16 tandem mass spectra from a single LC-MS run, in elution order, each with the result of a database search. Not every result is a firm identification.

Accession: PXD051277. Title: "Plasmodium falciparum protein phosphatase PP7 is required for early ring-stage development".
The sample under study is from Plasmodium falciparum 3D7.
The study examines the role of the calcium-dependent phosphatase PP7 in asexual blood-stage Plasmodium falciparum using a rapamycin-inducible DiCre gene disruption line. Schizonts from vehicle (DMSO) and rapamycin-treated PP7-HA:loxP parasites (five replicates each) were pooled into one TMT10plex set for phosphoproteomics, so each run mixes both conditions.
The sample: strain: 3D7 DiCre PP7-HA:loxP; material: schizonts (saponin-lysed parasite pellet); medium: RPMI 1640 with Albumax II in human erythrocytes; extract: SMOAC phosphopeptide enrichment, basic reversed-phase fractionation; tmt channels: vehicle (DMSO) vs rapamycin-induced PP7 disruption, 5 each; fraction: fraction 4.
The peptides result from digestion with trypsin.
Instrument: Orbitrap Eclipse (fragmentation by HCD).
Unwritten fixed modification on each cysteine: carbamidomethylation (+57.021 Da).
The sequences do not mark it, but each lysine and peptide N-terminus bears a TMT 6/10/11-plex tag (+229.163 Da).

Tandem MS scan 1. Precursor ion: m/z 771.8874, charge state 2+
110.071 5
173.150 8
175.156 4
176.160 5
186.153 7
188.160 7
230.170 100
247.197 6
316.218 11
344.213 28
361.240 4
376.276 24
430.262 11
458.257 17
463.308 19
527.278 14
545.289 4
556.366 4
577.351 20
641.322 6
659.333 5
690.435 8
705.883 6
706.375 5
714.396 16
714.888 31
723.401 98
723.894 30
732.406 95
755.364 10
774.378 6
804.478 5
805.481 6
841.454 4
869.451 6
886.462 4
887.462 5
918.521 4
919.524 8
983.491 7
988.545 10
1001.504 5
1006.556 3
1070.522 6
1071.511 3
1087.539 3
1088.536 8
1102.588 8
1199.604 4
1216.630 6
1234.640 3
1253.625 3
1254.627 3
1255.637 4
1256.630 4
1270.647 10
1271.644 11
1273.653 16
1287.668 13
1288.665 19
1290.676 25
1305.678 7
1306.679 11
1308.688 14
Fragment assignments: 376.276 y1 +K, 463.308 y2 +S, 577.351 y3 +N, 690.435 y4 +L, 804.478 y5 +N, 918.521 y6 +N, 344.213 b1 +N, 458.257 b2 +N, 527.278 b3-98, 641.322 b4-98, 755.364 b5-98, 316.218 a1, 430.262 a2, 230.170 cleaved tag
Potential peptides: {"NNS[Phospho]NNLNSK": "99%"}
Modifications: phosphorylation on S3; Monoisotopic mass: 1541.7605 Da; Intensity explained: 32%; Bond coverage: 8 of 8; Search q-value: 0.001; Protein's organism: Plasmodium falciparum

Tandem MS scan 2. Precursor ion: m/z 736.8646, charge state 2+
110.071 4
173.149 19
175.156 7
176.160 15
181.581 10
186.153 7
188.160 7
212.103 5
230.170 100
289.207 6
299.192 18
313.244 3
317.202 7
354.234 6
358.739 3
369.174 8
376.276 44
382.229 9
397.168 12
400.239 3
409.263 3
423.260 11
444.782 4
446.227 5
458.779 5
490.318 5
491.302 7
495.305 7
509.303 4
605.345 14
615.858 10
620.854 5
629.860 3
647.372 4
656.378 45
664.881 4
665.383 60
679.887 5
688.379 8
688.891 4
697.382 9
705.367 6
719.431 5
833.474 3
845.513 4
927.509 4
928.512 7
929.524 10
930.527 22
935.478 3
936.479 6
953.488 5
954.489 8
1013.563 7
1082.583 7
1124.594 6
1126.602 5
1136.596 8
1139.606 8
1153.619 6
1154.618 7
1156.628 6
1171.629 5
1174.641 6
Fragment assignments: 376.276 y1 +K, 491.302 y2 +D, 605.345 y3 +N, 929.524 y6 +PNI, 397.168 b1 +S[Phospho], 446.227 b2-98, 369.174 a1, 230.170 cleaved tag
Potential peptides: {"S[Phospho]M[Oxidation]PNINDK": "90%"}
Modifications: phosphorylation on S1 and oxidation on M2; Monoisotopic mass: 1471.7148 Da; Intensity explained: 30%; Bond coverage: 5 of 7; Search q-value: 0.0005

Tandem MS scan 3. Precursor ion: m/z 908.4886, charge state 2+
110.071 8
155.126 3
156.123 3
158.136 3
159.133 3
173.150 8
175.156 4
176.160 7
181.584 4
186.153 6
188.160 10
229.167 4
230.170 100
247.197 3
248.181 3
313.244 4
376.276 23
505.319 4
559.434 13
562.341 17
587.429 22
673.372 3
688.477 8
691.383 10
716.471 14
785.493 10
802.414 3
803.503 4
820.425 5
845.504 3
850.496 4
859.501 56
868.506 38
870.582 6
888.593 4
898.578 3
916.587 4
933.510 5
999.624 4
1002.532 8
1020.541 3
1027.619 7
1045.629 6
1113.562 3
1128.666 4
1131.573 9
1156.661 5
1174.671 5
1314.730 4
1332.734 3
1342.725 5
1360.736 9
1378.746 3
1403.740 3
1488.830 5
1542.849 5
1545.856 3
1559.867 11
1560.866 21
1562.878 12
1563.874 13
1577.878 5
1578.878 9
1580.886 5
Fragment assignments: 376.276 y1 +K, 505.319 y2 +E, 562.341 y3 +G, 691.383 y4 +E, 820.425 y5 +E, 933.510 y6 +L, 587.429 b1 +K, 716.471 b2 +E, 673.372 y4-18, 802.414 y5-18, 1002.532 y7-98, 1131.573 y8-98, 785.493 b3-98, 898.578 b4-98, 1027.619 b5-98, 1156.661 b6-98, 1342.725 b8-98, 559.434 a1, 688.477 a2, 859.501 precursor-98^2, 230.170 cleaved tag
Potential peptides: {"KES[Phospho]LEEGEK": "99%"}
Modifications: phosphorylation on S3; Monoisotopic mass: 1814.9635 Da; Intensity explained: 55%; Bond coverage: 8 of 8; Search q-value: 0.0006; Protein's organism: Plasmodium falciparum

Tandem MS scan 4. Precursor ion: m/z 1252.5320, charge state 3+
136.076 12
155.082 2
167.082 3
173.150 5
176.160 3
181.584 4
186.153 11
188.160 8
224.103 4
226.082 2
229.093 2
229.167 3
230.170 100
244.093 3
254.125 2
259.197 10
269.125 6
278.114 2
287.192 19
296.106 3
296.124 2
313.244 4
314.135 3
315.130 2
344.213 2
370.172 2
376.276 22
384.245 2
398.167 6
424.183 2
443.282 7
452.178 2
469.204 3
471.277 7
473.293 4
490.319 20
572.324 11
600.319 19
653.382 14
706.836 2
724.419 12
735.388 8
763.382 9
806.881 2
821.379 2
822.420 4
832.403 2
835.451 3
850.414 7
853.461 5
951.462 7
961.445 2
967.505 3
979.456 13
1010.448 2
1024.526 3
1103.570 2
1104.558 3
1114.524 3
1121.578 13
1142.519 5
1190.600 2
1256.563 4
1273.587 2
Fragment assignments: 376.276 y1 +K, 490.319 y2 +N, 653.382 y3 +Y, 724.419 y4 +A, 853.461 y5 +E, 967.505 y6 +N, 1024.526 y7 +G, 1121.578 y8 +P, 287.192 b1 +G, 384.245 b2 +P, 471.277 b3 +S, 600.319 b4 +E, 763.382 b5 +Y, 850.414 b6 +S, 979.456 b7 +E, 1142.519 b8 +Y, 1256.563 b9 +N, 706.836 b10^2 +R, 473.293 y2-17, 835.451 y5-18, 1103.570 y8-18, 1104.558 y8-17, 1190.600 y9-98, 832.403 b6-18, 961.445 b7-18, 259.197 a1, 443.282 a3, 572.324 a4, 735.388 a5, 822.420 a6, 951.462 a7, 1114.524 a8, 155.082 internal PG, 226.082 internal EN-18, 229.093 internal NN, 244.093 internal EN, 269.125 internal PGN, 278.114 internal YN, 296.124 internal PSE-18, 314.135 internal PSE, 315.130 internal NEA, 398.167 internal PGNE, 469.204 internal PGNEA, 136.076 imm(Y), 230.170 cleaved tag
Potential peptides: {"GPSEYSEYNRNNM[Oxidation]CYENNS[Phospho]PGNEAYNK": "98%"}
Modifications: oxidation on M13 and phosphorylation on S19; Monoisotopic mass: 3754.5707 Da; Intensity explained: 86%; Bond coverage: 18 of 26; Protein's organism: Plasmodium falciparum

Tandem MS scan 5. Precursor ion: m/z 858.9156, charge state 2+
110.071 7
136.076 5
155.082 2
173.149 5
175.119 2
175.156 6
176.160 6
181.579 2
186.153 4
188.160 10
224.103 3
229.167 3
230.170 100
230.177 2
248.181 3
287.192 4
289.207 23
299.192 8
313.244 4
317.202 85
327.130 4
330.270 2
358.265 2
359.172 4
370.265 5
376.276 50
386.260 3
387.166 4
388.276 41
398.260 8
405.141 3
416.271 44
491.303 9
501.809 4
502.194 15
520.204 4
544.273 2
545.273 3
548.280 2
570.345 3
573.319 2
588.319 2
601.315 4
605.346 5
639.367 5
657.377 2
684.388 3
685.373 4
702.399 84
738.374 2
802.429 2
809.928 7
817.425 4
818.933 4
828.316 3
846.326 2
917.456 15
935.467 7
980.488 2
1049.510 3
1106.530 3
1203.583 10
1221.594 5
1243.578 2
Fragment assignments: 376.276 y1 +K, 491.303 y2 +D, 605.346 y3 +N, 702.399 y4 +P, 817.425 y5 +D, 980.488 y6 +Y, 317.202 b1 +S, 416.271 b2 +V, 570.345 b4 +PG, 358.265 y1-18, 588.319 y3-17, 684.388 y4-18, 685.373 y4-17, 1049.510 y7-98, 1106.530 y8-98, 1203.583 y9-98, 398.260 b2-18, 639.367 b5-98, 802.429 b6-98, 917.456 b7-98, 1243.578 b10-98, 289.207 a1, 388.276 a2, 809.928 precursor-98^2, 155.082 internal PG, 327.130 internal DPN, 136.076 imm(Y), 230.170 cleaved tag
Potential peptides: {"SVPGS[Phospho]YDPNDK": "99%"}
Modifications: phosphorylation on S5; Monoisotopic mass: 1715.8173 Da; Intensity explained: 78%; Bond coverage: 9 of 10; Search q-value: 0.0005; Protein's organism: Plasmodium falciparum

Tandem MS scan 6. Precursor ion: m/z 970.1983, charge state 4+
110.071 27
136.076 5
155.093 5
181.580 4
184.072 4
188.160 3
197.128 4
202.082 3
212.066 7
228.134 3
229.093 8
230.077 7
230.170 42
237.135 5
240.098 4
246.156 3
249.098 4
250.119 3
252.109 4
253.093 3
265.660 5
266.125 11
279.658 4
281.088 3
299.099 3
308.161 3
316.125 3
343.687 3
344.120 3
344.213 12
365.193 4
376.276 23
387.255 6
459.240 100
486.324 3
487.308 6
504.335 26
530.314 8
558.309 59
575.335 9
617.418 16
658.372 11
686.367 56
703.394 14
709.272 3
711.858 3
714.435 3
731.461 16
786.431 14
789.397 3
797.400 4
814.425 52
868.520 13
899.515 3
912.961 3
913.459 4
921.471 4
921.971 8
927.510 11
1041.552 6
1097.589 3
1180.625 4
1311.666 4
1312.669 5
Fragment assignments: 376.276 y1 +K, 504.335 y2 +Q, 617.418 y3 +I, 731.461 y4 +N, 868.520 y5 +H, 1097.589 y7 +ND, 344.213 b1 +N, 459.240 b2 +D, 558.309 b3 +V, 686.367 b4 +Q, 814.425 b5 +Q, 927.510 b6 +I, 1041.552 b7 +N, 486.324 y2-18, 487.308 y2-17, 714.435 y4-17, 1180.625 y8-98, 1311.666 y9-98, 797.400 b5-17, 530.314 a3, 658.372 a4, 786.431 a5, 899.515 a6, 184.072 internal NS-18, 202.082 internal NS, 228.134 internal VQ, 229.093 internal NN, 230.077 internal ND, 237.135 internal VH, 252.109 internal HN, 253.093 internal DH, 266.125 internal HQ, 316.125 internal NNS, 344.120 internal NND, 365.193 internal VHQ, 110.071 imm(H), 136.076 imm(Y), 230.170 cleaved tag, 1312.669 y9-98 M+1
Potential peptides: {"NDVQQINNSQNNNDNYVHQMT[Phospho]NDHNIQK": "85%", "NDVQQINNS[Phospho]QNNNDNYVHQMTNDHNIQK": "10%"}
Localization is not certain.
Modifications: phosphorylation on T21; Monoisotopic mass: 3876.7641 Da; Intensity explained: 83%; Bond coverage: 13 of 27; Protein's organism: Plasmodium falciparum

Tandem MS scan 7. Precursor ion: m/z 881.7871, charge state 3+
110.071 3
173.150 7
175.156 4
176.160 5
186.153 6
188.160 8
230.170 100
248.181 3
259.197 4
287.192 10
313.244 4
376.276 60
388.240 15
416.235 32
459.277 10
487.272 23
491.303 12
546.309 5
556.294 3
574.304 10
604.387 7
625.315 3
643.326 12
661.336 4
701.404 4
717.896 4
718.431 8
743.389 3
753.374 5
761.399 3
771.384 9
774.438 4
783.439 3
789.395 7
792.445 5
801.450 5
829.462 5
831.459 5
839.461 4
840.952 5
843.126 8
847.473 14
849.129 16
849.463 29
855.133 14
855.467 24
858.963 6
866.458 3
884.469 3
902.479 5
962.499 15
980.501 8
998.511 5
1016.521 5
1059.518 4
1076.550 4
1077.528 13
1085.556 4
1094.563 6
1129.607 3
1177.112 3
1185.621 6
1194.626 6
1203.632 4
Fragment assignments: 376.276 y1 +K, 491.303 y2 +D, 604.387 y3 +L, 718.431 y4 +N, 847.473 y5 +E, 962.499 y6 +D, 1077.528 y7 +D, 717.896 y8^2 +K, 774.438 y9^2 +L, 831.459 y10^2 +N, 287.192 b1 +G, 416.235 b2 +E, 487.272 b3 +A, 574.304 b4 +S, 701.404 y4-17, 829.462 y5-18, 1059.518 y7-18, 556.294 b4-18, 643.326 b5-98, 771.384 b6-98, 884.469 b7-98, 998.511 b8-98, 792.445 b11-98^2, 1085.556 b16-98^2, 259.197 a1, 388.240 a2, 459.277 a3, 546.309 a4, 849.129 precursor-98^3, 230.170 cleaved tag, 849.463 precursor-98^3 M+1
Potential peptides: {"GEASS[Phospho]QLNLKDDENLDK": "80%", "GEAS[Phospho]SQLNLKDDENLDK": "20%"}
Localization is not certain.
Protein's organism: Plasmodium falciparum

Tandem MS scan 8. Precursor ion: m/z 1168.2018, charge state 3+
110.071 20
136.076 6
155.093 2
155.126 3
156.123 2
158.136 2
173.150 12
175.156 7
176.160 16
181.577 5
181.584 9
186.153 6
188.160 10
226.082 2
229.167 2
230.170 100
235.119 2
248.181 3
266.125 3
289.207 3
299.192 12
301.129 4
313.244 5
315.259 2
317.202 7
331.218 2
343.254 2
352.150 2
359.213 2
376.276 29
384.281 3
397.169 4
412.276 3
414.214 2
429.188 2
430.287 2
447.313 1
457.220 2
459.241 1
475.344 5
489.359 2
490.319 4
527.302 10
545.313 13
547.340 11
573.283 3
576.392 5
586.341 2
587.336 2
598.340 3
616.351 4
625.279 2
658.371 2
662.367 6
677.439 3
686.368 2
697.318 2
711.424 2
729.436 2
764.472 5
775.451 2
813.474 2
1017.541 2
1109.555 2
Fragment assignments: 376.276 y1 +K, 475.344 y2 +V, 576.392 y3 +T, 677.439 y4 +T, 764.472 y5 +S, 317.202 b1 +S, 430.287 b2 +I, 545.313 b3 +D, 616.351 b4 +A, 729.436 b5 +L, 412.276 b2-18, 527.302 b3-18, 598.340 b4-18, 711.424 b5-18, 289.207 a1, 587.336 internal KND, 658.371 internal KNDA, 230.170 cleaved tag
Potential peptides: {"SIDALT[Phospho]ENENNKNDAECS[Phospho]DSTTVK": "85%"}
Modifications: phosphorylation on T6 and phosphorylation on S18; Monoisotopic mass: 3501.5828 Da; Intensity explained: 50%; Bond coverage: 10 of 23; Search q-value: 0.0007; Protein's organism: Plasmodium falciparum

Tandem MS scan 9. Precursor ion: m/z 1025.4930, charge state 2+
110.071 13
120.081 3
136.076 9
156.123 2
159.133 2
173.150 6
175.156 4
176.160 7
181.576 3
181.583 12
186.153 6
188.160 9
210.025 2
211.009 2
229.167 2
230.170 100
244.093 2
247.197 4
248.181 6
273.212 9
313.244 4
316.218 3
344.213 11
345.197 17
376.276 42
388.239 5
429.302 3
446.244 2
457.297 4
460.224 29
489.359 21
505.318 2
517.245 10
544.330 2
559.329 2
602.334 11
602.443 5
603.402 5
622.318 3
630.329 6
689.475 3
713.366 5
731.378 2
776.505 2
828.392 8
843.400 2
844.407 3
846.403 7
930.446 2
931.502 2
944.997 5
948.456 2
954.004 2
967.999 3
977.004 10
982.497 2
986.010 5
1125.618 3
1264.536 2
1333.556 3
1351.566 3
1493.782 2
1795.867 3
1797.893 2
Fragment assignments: 376.276 y1 +K, 489.359 y2 +L, 602.443 y3 +I, 689.475 y4 +S, 776.505 y5 +S, 345.197 b1 +D, 460.224 b2 +D, 517.245 b3 +G, 630.329 b4 +L, 731.378 b5 +T, 846.403 b6 +D, 713.366 b5-18, 828.392 b6-18, 602.334 a4, 230.170 cleaved tag
Potential peptides: {"DDGLTDT[Phospho]CSSSILK": "60%", "DDGLTDTCS[Phospho]SSILK": "35%"}
Localization is not certain.
Protein's organism: Plasmodium falciparum

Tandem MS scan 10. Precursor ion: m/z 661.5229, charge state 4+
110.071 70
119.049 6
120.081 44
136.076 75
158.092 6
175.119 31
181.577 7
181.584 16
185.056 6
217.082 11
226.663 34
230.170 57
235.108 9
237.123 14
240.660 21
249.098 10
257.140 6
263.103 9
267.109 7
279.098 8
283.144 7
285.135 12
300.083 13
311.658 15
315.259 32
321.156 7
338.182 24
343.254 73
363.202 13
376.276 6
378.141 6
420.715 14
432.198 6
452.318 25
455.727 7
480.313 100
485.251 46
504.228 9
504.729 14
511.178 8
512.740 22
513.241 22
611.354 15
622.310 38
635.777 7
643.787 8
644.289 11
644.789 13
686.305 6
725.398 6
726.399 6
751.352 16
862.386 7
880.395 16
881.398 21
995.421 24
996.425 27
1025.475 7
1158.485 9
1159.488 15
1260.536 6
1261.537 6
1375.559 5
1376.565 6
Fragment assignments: 175.119 y1 +R, 338.182 y2 +Y, 485.251 y3 +F, 622.310 y4 +H, 311.658 y4^2, 751.352 y5 +E, 880.395 y6 +E, 995.421 y7 +D, 1158.485 y8 +Y, 343.254 b1 +L, 480.313 b2 +H, 240.660 b2^2, 611.354 b3 +M, 725.398 b4 +N, 363.202 b4^2, 420.715 b5^2 +D, 158.092 y1-17, 321.156 y2-17, 862.386 y6-18, 512.740 b7-98^2, 643.787 b9-98^2, 315.259 a1, 452.318 a2, 217.082 internal DT, 235.108 internal DF-28, 249.098 internal EH-18, 257.140 internal HF-28, 263.103 internal DF, 267.109 internal EH, 279.098 internal YD, 285.135 internal HF, 511.178 internal DEEH, 110.071 imm(H), 120.081 imm(F), 136.076 imm(Y), 230.170 cleaved tag, 513.241 b7-98^2 M+1, 644.289 b9-98^2 M+1, 644.789 b9-98^2 M+2, 996.425 y7 M+1
Potential peptides: {"LHMNDS[Phospho]DFDTYDEEHFYR": "99%"}
Modifications: phosphorylation on S6; Monoisotopic mass: 2642.0624 Da; Intensity explained: 80%; Bond coverage: 13 of 17; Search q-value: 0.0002; Protein's organism: Plasmodium falciparum

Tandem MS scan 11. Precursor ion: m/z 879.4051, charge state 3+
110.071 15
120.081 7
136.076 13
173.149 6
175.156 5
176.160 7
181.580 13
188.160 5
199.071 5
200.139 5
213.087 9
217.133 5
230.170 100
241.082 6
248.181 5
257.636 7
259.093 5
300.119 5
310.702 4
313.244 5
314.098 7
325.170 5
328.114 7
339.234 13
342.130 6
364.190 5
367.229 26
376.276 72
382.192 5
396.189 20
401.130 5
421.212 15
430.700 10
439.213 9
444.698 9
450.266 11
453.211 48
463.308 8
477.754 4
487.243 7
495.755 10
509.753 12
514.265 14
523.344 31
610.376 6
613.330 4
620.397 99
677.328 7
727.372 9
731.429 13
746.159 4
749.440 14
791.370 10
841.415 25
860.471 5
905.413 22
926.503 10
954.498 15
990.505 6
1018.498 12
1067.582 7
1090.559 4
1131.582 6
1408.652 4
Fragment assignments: 376.276 y1 +K, 523.344 y2 +F, 620.397 y3 +P, 310.702 y3^2, 749.440 y4 +E, 367.229 b1 +H, 514.265 b2 +M[Oxidation], 257.636 b2^2, 677.328 b3 +Y, 791.370 b4 +N, 396.189 b4^2, 905.413 b5 +N, 453.211 b5^2, 1018.498 b6 +I, 509.753 b6^2, 1131.582 b7 +L, 731.429 y4-18, 860.471 y5-18, 990.505 y6-17, 495.755 y6-17^2, 1090.559 y7-98, 450.266 b2-64, 613.330 b3-64, 727.372 b4-64, 841.415 b5-64, 444.698 b5-17^2, 954.498 b6-64, 1067.582 b7-64, 339.234 a1, 241.082 internal EE-18, 259.093 internal EE, 110.071 imm(H), 120.081 imm(F), 136.076 imm(Y), 230.170 cleaved tag
Potential peptides: {"HM[Oxidation]YNNILSDDT[Phospho]EEEPFK": "65%", "HM[Oxidation]YNNILS[Phospho]DDTEEEPFK": "35%"}
Localization is not certain.
Protein's organism: Plasmodium falciparum

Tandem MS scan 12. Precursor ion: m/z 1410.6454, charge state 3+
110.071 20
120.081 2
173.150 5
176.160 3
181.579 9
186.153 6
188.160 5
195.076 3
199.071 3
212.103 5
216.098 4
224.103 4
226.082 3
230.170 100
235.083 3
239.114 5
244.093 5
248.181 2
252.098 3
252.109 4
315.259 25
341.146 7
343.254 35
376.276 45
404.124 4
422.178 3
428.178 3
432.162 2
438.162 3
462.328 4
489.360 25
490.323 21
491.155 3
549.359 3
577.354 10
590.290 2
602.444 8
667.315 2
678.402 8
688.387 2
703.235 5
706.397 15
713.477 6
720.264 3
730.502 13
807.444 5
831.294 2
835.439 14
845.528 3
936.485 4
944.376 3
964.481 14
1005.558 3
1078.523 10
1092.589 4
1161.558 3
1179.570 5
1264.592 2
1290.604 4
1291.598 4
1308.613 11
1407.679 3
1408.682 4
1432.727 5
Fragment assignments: 376.276 y1 +K, 489.360 y2 +I, 602.444 y3 +I, 730.502 y4 +Q, 845.528 y5 +D, 1005.558 y6 +C, 1092.589 y7 +S, 1432.727 y10 +PNE, 343.254 b1 +I, 490.323 b2 +F, 577.354 b3 +S, 706.397 b4 +E, 835.439 b5 +E, 964.481 b6 +E, 1078.523 b7 +N, 1179.570 b8 +T, 1308.613 b9 +E, 1407.679 b10 +V, 713.477 y4-17, 688.387 b4-18, 1161.558 b8-18, 1290.604 b9-18, 1291.598 b9-17, 315.259 a1, 462.328 a2, 549.359 a3, 678.402 a4, 807.444 a5, 936.485 a6, 212.103 internal NP, 216.098 internal NT, 226.082 internal EN-18, 239.114 internal HT, 244.093 internal EN, 252.109 internal NH, 341.146 internal PNE, 404.124 internal CDQ, 428.178 internal PNES, 491.155 internal NESC, 703.235 internal PNESCD, 110.071 imm(H), 120.081 imm(F), 230.170 cleaved tag, 1408.682 b10 M+1
Potential peptides: {"IFSEEENTEVESAENNHTNS[Phospho]LNPNESCDQIIK": "40%", "IFSEEENTEVES[Phospho]AENNHTNSLNPNESCDQIIK": "35%", "IFSEEENTEVESAENNHT[Phospho]NSLNPNESCDQIIK": "20%"}
Localization is not certain.
Protein's organism: Plasmodium falciparum

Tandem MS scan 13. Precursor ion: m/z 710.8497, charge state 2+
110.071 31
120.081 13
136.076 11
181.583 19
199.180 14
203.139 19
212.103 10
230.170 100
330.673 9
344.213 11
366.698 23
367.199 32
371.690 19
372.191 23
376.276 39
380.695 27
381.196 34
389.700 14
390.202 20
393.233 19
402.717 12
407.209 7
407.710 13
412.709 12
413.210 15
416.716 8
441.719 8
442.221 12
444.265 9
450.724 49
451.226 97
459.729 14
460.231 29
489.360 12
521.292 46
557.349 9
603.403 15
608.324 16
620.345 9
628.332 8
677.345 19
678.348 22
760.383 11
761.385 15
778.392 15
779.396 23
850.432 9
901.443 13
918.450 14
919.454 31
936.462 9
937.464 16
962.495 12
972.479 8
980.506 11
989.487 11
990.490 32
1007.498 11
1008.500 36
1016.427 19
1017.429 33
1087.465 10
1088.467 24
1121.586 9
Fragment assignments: 203.139 y2 +IA, 393.233 b1 +Y, 521.292 b2 +Q, 608.324 b3 +S, 677.345 b4-98, 778.392 b5-98, 936.462 b7-98, 1016.427 b7-18, 1017.429 b7-17, 1007.498 b8-98, 1087.465 b8-18, 1088.467 b8-17, 136.076 imm(Y), 230.170 cleaved tag
Potential peptides: {"YQSS[Phospho]TASALIA": "75%", "YQSST[Phospho]ASALIA": "25%"}
Localization is not certain.
Protein's organism: Plasmodium falciparum

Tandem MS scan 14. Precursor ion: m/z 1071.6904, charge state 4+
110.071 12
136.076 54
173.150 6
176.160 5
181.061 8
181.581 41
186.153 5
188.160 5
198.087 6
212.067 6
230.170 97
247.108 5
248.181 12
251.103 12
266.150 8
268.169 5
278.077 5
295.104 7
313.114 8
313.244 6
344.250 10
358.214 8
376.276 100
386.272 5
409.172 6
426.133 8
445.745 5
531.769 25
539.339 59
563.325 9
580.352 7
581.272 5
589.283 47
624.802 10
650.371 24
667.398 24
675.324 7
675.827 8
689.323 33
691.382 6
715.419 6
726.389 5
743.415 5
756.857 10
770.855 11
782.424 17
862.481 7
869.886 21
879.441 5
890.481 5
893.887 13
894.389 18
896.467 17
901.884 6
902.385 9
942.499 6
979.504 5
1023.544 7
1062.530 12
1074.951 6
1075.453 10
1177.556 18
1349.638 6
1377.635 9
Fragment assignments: 376.276 y1 +K, 539.339 y2 +Y, 667.398 y3 +Q, 782.424 y4 +D, 896.467 y5 +N, 386.272 b1 +R, 580.352 b3 +GH, 743.415 b4 +Y, 890.481 b5 +F, 445.745 b5^2, 1062.530 b7 +GD, 531.769 b7^2, 1177.556 b8 +D, 589.283 b8^2, 624.802 b9^2 +A, 1377.635 b10 +E, 689.323 b10^2, 770.855 b11^2 +Y, 893.887 b13^2 +MD, 650.371 y3-17, 879.441 y5-17, 979.504 y6-64, 563.325 b3-17, 726.389 b4-17, 715.419 a4, 1349.638 a10, 426.133 internal DYM[Oxidation], 110.071 imm(H), 136.076 imm(Y), 230.170 cleaved tag, 894.389 b13^2 M+1
Potential peptides: {"RGHYFGDDAEYMDYM[Oxidation]DNES[Phospho]IDYNNM[Oxidation]NDQYK": "75%", "RGHYFGDDAEYMDY[Phospho]M[Oxidation]DNESIDYNNM[Oxidation]NDQYK": "10%", "RGHYFGDDAEYMDYM[Oxidation]DNESIDY[Phospho]NNM[Oxidation]NDQYK": "5%", "RGHYFGDDAEYM[Oxidation]DY[Phospho]M[Oxidation]DNESIDYNNMNDQYK": "5%"}
Localization is not certain.
Protein's organism: Plasmodium falciparum

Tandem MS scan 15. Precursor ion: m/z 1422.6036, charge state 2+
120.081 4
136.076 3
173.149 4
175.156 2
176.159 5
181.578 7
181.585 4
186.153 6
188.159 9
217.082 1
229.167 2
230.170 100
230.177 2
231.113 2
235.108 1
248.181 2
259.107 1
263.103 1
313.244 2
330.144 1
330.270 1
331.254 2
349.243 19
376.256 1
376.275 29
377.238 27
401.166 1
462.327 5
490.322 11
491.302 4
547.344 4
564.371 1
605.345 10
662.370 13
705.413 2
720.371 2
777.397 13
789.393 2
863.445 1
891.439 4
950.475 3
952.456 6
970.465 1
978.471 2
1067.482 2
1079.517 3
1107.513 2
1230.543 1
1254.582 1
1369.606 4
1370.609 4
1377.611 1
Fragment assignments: 376.275 y1 +K, 491.302 y2 +D, 605.345 y3 +N, 720.371 y4 +D, 377.238 b1 +F, 490.322 b2 +L, 547.344 b3 +G, 662.370 b4 +D, 777.397 b5 +D, 891.439 b6 +N, 978.471 b7 +S, 1107.513 b8 +E, 1254.582 b9 +F, 1369.606 b10 +D, 789.393 y5-98, 952.456 y6-98, 1067.482 y7-98, 1230.543 y8-98, 1377.611 y9-98, 349.243 a1, 462.327 a2, 863.445 a6, 950.475 a7, 1079.517 a8, 217.082 internal SE, 235.108 internal FD-28, 263.103 internal FD, 401.166 internal LGDD, 120.081 imm(F), 136.076 imm(Y), 230.170 cleaved tag, 1370.609 b10 M+1
Potential peptides: {"FLGDDNSEFDFYDYS[Phospho]DNDK": "99%"}
Modifications: phosphorylation on S15; Monoisotopic mass: 2843.1893 Da; Intensity explained: 83%; Bond coverage: 14 of 18; Protein's organism: Plasmodium falciparum

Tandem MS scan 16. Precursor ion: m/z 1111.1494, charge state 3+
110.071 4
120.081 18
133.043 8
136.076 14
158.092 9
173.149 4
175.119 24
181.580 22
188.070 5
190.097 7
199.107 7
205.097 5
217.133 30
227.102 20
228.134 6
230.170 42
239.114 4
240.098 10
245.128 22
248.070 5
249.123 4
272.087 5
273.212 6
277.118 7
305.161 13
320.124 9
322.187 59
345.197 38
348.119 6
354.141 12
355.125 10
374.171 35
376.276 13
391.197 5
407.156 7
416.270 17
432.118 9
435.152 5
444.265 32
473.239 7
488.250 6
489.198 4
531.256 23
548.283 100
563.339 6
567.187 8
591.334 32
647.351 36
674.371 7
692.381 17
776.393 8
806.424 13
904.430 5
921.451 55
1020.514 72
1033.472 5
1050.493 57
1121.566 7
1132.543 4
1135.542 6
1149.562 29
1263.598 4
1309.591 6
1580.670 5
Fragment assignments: 175.119 y1 +R, 322.187 y2 +F, 548.283 y4 +PE, 647.351 y5 +V, 776.393 y6 +E, 1020.514 y8 +PF, 1135.542 y9 +D, 1263.598 y10 +Q, 345.197 b1 +D, 444.265 b2 +V, 591.334 b3 +F, 692.381 b4 +T, 806.424 b5 +N, 921.451 b6 +D, 1050.493 b7 +E, 1149.562 b8 +V, 1309.591 b9 +C, 158.092 y1-17, 305.161 y2-17, 531.256 y4-17, 674.371 b4-18, 904.430 b6-17, 1033.472 b7-17, 1132.543 b8-17, 1580.670 b12-98, 416.270 a2, 563.339 a3, 1121.566 a8, 199.107 internal PE-28, 217.133 internal PF-28, 227.102 internal PE, 228.134 internal VQ, 245.128 internal PF, 248.070 internal CS, 249.123 internal FT, 277.118 internal FE, 374.171 internal PFE, 391.197 internal YVQ, 473.239 internal PFEV, 489.198 internal DPFE, 120.081 imm(F), 133.043 imm(C(cam)), 136.076 imm(Y), 230.170 cleaved tag
Potential peptides: {"DVFTNDEVCSDS[Phospho]YVQQDPFEVPEFR": "50%", "DVFTNDEVCS[Phospho]DSYVQQDPFEVPEFR": "30%", "DVFTNDEVCSDSY[Phospho]VQQDPFEVPEFR": "15%"}
Localization is not certain.
Protein's organism: Plasmodium falciparum